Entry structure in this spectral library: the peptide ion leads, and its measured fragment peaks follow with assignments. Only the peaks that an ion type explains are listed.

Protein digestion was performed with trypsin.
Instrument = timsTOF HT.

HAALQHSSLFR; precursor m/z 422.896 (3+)
262.126 42 b3-H2O
280.139 106 b3
305.162 36 y2-NH3
322.186 68 y2
364.693 71 y6-H2O²⁺
373.703 97 y6²⁺
393.225 182 b4
428.729 51 y7-H2O²⁺
435.274 39 y3
520.785 53 y9-H2O²⁺
521.282 257 b5
522.304 383 y4
556.303 96 y10-H2O²⁺
591.325 98 y5-H2O
609.336 999 y5
745.363 59 b7
746.402 354 y6
814.394 111 b8-H2O
857.428 64 y7-NH3
874.445 113 y7
1058.582 91 y9
1129.607 109 y10
1266.673 276 prec
Confidence in the match: 99%

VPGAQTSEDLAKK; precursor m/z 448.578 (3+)
346.244 97 y3
354.179 64 int(PGAQ)
415.558 260 y12³⁺
446.244 58 y8²⁺
459.327 103 y4
565.302 44 y11-H2O²⁺
565.800 60 y11-H2O²⁺ isotope
574.306 114 y11²⁺
574.359 171 y5
613.821 62 y12-H2O²⁺
641.326 32 b7
685.387 36 y6-H2O
703.396 143 y6
790.432 186 y7
891.485 49 y8
1001.522 128 y9-H2O
1019.537 82 y9
1147.580 80 y11
1227.624 63 y12-NH3
1244.650 999 y12
Confidence in the match: 99%

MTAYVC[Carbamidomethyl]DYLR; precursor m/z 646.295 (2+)
286.121 197 b3-H2O
304.131 74 b3
336.157 72 int(TAY)
423.170 53 int(YVC[Carbamidomethyl])
566.265 66 b5
566.293 111 y4
637.287 60 prec-H2O²⁺
637.791 70 prec-H2O²⁺ isotope
726.300 59 b6
726.330 999 y5
825.393 734 y6
988.457 619 y7
1059.490 633 y8
1160.542 181 y9
Confidence in the match: 99%

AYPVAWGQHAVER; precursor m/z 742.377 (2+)
268.165 25 int(PVA)
403.223 29 y3
431.224 20 b4
474.265 21 y4
491.751 24 y8²⁺
502.267 59 b5
527.261 25 y9²⁺
616.321 18 y11-H2O²⁺
706.856 45 y12²⁺
796.408 97 y7
982.483 43 y8
1053.524 86 y9
1249.646 997 y11
1483.748 999 prec
Confidence in the match: 99%

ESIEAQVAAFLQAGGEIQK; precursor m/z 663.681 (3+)
275.173 132 y2
357.179 128 int(GGEI)
388.259 120 y3
441.195 222 b4-H2O
512.234 158 b5-H2O
574.322 145 y5
631.340 886 y6
640.293 407 b6-H2O
658.310 196 b6
702.380 999 y7
739.367 228 b7-H2O
757.375 179 b7
812.418 511 y8-H2O
828.411 161 b8
830.435 977 y8
878.467 105 y17-NH3²⁺
881.437 358 b9-H2O
899.440 248 b9
943.520 404 y9
1029.505 142 b10-NH3
1090.584 202 y10
Confidence in the match: 99%

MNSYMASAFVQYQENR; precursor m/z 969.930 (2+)
496.187 88 b4
546.266 126 y4
610.202 33 b5-NH3
627.224 36 b5
698.266 59 b6
709.326 169 y5
767.282 84 b7-H2O
837.383 225 y6
838.320 121 b8-H2O
847.398 35 y14²⁺
856.341 103 b8
904.422 34 y15²⁺
936.450 140 y7
985.389 45 b9-H2O
1083.525 174 y8
1154.557 78 y9
1241.590 48 y10
1312.623 63 y11
1938.848 999 prec
Confidence in the match: 99%